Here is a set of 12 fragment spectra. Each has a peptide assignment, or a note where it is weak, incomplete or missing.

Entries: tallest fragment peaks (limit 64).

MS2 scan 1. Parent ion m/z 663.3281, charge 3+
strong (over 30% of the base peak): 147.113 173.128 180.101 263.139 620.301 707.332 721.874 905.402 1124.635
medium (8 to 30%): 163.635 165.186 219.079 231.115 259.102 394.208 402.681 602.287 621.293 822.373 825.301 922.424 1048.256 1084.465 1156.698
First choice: IM[Oxidation]EFTTTLLNTSPEGW[Trp->Kynurenin]K (prob. 40%)
What each peak is: {"y1": 147.113, "y3": 394.208, "y5": 620.301, "y6": 707.332, "y8": 922.424, "y5-H2O": 602.287, "y8-NH3": 905.402, "b7-H2O": 822.373}

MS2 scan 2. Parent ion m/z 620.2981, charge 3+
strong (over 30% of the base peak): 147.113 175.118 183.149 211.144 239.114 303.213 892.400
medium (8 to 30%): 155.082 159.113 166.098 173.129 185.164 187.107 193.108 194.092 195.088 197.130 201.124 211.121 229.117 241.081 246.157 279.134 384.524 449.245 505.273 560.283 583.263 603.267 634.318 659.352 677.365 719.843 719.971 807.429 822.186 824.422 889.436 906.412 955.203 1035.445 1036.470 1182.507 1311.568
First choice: HTPLVEFE[Methyl]EEESDKR (prob. 30%); or HTPLVEFEEE[Methyl]ESDKR (prob. 30%); or HTPLVEFEE[Methyl]EESDKR (prob. 30%)
Positional isomers that this scan does not fully resolve.
What each peak is under the best match: {"y1": 175.118, "y2": 303.213, "y4": 505.273, "y5": 634.318, "y7": 892.400, "y8": 1035.445, "y9": 1182.507, "y10": 1311.568, "b2": 239.114, "b4": 449.245, "b6": 677.365, "b7": 824.422, "y9-NH3^2": 583.263, "b6-H2O": 659.352, "a2": 211.121, "int(PL-CO)": 183.149, "int(VE-CO)": 201.124, "int(PL)": 211.144, "int(VE)": 229.117}

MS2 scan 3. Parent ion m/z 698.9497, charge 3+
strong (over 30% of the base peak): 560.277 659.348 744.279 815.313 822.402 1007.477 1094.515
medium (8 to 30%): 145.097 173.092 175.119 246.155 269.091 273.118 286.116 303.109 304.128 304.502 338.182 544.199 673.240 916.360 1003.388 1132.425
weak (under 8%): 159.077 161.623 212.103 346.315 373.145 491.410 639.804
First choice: ATGTSSGANSEESTAAEFC[+119.0041]R (prob. 40%)
What each peak is: {"y1": 175.119, "y3": 544.199, "y4": 673.240, "y5": 744.279, "y6": 815.313, "y7": 916.360, "y8": 1003.388, "y9": 1132.425, "b2": 173.092, "b3-H2O": 212.103, "a2": 145.097, "int(ANS)": 273.118}

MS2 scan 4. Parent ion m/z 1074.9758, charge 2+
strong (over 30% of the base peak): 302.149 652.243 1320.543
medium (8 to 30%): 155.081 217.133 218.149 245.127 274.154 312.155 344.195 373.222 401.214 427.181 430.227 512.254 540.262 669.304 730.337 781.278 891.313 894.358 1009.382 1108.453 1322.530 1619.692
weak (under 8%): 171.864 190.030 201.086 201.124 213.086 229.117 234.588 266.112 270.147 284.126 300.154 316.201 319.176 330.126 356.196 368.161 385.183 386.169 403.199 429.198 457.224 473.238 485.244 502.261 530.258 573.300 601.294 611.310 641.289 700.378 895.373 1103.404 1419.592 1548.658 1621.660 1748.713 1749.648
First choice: GPFVEAEVPDVDLEC[+119.0041]PDAK (prob. 40%)
What each peak is: {"y2": 218.149, "y4": 430.227, "y5": 652.243, "y6": 781.278, "y7": 894.358, "y8": 1009.382, "y9": 1108.453, "y11": 1320.543, "y12": 1419.592, "y13": 1548.658, "y14": 1619.692, "y15": 1748.713, "b2": 155.081, "b3": 302.149, "b4": 401.214, "b5": 530.258, "b6": 601.294, "b7": 730.337, "y2-NH3": 201.124, "b5-H2O": 512.254, "a3": 274.154, "a4": 373.222, "a5": 502.261, "a6": 573.300, "int(EA)": 201.086, "int(PD)": 213.086, "int(PF-CO)": 217.133, "int(VE)": 229.117, "int(PF)": 245.127, "int(VEA)": 300.154, "int(VPD)": 312.155, "int(EAE)": 330.126, "int(PFV)": 344.195, "int(PDVD)": 427.181, "int(VEAE)": 429.198, "int(VDLE)": 457.224, "int(PFVE)": 473.238, "int(PDVDL)": 540.262, "int(PDVDLE)": 669.304}

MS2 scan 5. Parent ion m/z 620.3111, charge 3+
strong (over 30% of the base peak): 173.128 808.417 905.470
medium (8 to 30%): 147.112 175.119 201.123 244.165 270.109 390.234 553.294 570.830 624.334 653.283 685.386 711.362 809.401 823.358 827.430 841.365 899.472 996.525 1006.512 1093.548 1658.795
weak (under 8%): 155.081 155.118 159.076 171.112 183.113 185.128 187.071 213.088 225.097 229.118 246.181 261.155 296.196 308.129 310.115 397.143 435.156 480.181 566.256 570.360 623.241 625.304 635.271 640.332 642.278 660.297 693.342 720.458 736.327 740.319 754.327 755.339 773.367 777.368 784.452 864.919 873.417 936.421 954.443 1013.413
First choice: LSLE[Methyl]GDHSTPPSAYGSVK (prob. 65%); or LSLEGD[Methyl]HSTPPSAYGSVK (prob. 20%)
Positional isomers that this scan does not fully resolve.
What each peak is under the best match: {"y1": 147.112, "y2": 246.181, "y4": 390.234, "y5": 553.294, "y6": 624.334, "y7": 711.362, "y8": 808.417, "y9": 905.470, "y10": 1006.512, "y11": 1093.548, "y15^2": 773.367, "y16": 1658.795, "y17^2": 873.417, "b2": 201.123, "b9": 954.443, "b2-H2O": 183.113, "b3-H2O": 296.196, "a2": 173.128, "int(SA)": 159.076, "int(HS)": 225.097, "int(GDH)": 310.115, "int(GDHS)": 397.143}

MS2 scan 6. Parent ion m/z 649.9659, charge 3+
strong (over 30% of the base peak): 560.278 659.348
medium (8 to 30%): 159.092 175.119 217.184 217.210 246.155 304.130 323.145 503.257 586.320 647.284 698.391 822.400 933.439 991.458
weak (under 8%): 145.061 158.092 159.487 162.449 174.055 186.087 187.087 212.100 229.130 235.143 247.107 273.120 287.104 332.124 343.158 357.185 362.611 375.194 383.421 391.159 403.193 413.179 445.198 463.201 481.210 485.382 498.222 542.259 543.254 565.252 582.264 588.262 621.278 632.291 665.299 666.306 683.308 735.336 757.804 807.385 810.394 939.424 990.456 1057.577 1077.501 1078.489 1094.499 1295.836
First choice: RPFSQ[Deamidated]GLQQM[Oxidation]MDHEAR (prob. 15%); or RPFSQGLQ[Deamidated]QM[Oxidation]MDHEAR (prob. 5%); or RPFSQGLQQ[Deamidated]M[Oxidation]MDHEAR (prob. 5%)
What each peak is under the best match: {"y1": 175.119, "y2": 246.155, "y3": 375.194, "y11^2": 666.306, "y1-NH3": 158.092, "y2-NH3": 229.130, "y3-H2O": 357.185}

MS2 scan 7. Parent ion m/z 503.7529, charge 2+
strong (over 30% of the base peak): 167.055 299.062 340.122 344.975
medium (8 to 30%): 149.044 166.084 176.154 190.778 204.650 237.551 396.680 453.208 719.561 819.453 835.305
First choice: DSHIFQLF (prob. 65%)
What each peak is: {"y1": 166.084, "b3": 340.122, "b4": 453.208}

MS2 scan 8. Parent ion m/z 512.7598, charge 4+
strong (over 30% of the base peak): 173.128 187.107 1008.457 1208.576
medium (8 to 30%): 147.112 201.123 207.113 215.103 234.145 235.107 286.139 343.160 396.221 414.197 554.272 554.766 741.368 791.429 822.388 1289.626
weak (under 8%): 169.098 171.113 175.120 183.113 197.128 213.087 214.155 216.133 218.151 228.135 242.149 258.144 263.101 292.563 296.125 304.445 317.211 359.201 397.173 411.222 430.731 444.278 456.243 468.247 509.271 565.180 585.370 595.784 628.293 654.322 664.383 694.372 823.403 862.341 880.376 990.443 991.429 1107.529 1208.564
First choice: DVQIGDIVTVGEC[+119.0041]RPLSK (prob. 40%)
What each peak is: {"y1": 147.112, "y2": 234.145, "y4": 444.278, "y6": 822.388, "y8": 1008.457, "y9": 1107.529, "y9^2": 554.272, "y10": 1208.576, "y11^2": 654.322, "b2": 215.103, "b3": 343.160, "b4": 456.243, "b6": 628.293, "b7": 741.368, "y2-H2O": 216.133, "y8-H2O": 990.443, "y8-NH3": 991.429, "y10-H2O^2": 595.784, "y11-H2O": 1289.626, "a2": 187.107, "int(IG)": 171.113, "int(VT-CO)": 173.128, "int(VT-H2O)": 183.113, "int(VT)": 201.123, "int(QI-CO)": 214.155, "int(VQ)": 228.135, "int(QI)": 242.149, "int(TVG)": 258.144, "int(IGD)": 286.139, "int(QIGD)": 414.197, "int(GEC[+119.0041]R)": 565.180}

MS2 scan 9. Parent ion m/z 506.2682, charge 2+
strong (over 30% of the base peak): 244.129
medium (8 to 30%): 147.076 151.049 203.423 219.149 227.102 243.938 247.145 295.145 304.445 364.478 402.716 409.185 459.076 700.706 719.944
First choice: FVFFNIPQ (prob. 65%)
What each peak is: {"y1": 147.076, "y2": 244.129, "b2": 247.145, "y2-NH3": 227.102, "a2": 219.149, "int(FF)": 295.145, "int(FFN)": 409.185}

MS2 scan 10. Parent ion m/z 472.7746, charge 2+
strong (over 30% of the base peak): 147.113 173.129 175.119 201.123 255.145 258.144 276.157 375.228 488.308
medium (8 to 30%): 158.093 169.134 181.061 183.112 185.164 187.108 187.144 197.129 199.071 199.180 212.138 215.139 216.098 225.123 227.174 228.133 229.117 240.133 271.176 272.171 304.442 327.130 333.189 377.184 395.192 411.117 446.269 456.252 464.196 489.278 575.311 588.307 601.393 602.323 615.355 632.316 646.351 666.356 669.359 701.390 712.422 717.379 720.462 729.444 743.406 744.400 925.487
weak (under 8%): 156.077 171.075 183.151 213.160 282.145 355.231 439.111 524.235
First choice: TNQILVEK (prob. 99%)
Elemental formula: C41H73N11O14
Cleavages seen: 6 of 7
Cleavage: one end was not made by the enzyme
What each peak is: {"y1": 147.113, "y2": 276.157, "y3": 375.228, "y4": 488.308, "y5": 601.393, "y6": 729.444, "b2": 216.098, "y2-H2O": 258.144, "y6-NH3": 712.422, "b2-NH3": 199.071, "b3-NH3": 327.130}

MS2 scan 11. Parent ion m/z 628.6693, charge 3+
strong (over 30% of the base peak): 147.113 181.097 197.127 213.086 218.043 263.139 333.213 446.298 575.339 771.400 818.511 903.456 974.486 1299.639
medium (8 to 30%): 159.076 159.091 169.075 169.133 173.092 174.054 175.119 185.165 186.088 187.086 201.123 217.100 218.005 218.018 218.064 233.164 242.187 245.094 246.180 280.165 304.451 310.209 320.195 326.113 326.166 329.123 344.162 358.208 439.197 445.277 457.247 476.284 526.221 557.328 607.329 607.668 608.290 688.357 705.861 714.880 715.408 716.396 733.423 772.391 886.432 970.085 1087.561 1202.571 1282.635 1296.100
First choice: no peptide assigned

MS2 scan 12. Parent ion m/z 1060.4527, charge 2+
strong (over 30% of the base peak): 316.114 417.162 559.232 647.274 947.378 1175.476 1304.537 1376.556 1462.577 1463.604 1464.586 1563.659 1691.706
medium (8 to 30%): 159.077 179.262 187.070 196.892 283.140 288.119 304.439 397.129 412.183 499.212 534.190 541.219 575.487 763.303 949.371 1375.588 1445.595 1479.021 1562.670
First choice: AATGEEVSAEDLGGADLHC[+119.0041]R (prob. 40%)
What each peak is: {"y2": 397.129, "y3": 534.190, "y4": 647.274, "y8": 947.378, "y10": 1175.476, "y11": 1304.537, "y12": 1375.588, "y13": 1462.577, "b6": 559.232, "y13-NH3": 1445.595, "b4-H2O": 283.140, "b5-H2O": 412.183, "b6-H2O": 541.219, "int(TG)": 159.077, "int(GE)": 187.070, "int(TGE)": 288.119, "int(GEE)": 316.114, "int(TGEE)": 417.162}

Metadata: The sample analysed here came from Homo sapiens. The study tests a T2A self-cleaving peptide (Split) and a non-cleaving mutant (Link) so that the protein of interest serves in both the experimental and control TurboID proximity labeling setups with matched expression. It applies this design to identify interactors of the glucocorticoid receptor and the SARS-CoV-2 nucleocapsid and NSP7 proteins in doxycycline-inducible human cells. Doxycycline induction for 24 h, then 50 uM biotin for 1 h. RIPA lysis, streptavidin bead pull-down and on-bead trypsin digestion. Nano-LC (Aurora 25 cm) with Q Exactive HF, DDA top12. Proteins were digested with trypsin. Instrument = Q Exactive HF. Fragments with a clear isotope pattern were recalculated as singly charged ions.